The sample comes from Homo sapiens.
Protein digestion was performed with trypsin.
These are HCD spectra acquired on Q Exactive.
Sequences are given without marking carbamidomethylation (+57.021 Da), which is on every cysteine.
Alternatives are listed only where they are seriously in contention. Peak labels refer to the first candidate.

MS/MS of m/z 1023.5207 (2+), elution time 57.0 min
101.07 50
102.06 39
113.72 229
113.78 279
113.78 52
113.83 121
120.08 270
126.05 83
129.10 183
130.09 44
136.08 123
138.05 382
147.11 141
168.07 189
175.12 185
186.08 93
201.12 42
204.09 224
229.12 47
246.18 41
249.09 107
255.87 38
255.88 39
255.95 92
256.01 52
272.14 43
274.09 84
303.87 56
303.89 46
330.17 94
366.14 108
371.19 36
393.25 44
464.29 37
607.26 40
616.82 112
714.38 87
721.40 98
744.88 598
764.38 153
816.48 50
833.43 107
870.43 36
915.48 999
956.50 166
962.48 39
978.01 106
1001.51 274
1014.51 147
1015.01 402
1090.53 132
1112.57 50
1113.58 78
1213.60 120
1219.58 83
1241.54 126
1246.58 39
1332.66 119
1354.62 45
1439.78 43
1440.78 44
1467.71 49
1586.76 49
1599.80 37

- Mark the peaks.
  175.12 -> y(1), 607.26 -> y(5), 833.43 -> y(7), 962.48 -> y(8), 1090.53 -> y(9), 1219.58 -> y(10), 1332.66 -> y(11), 744.88 -> y(12) 2+, 915.48 -> y(15) 2+, 330.17 -> b(3), 714.38 -> b(6), 956.50 -> b(8), 1213.60 -> b(10), 1439.78 -> b(12), 1599.80 -> b(13), 272.14 -> y(2)-NH3, 1586.76 -> y(13)-NH3, 870.43 -> b(15)-H2O 2+, 1014.51 -> precursor-H2O 2+, 1015.01 -> precursor-NH3 2+, 201.12 -> internal DI-CO, 229.12 -> internal DI, 371.19 -> internal LEQ, 101.07 -> immonium Q, 102.06 -> immonium E, 1440.78 -> b(12) iso1

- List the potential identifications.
  TDIIDRLEQELLCASNR
Estimated confidence: 99%
Also possible: -

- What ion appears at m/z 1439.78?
  The ion b(12) accounts for m/z 1439.78: the first 12 residues (TDIIDRLEQELL), charge 1+.

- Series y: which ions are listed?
  y1, y5, y7, y8, y9, y10, y11, y12 and y15.

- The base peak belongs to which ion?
  The peak at m/z 915.48 is y(15) 2+: the last 15 residues (IIDRLEQELLCASNR), charge 2+.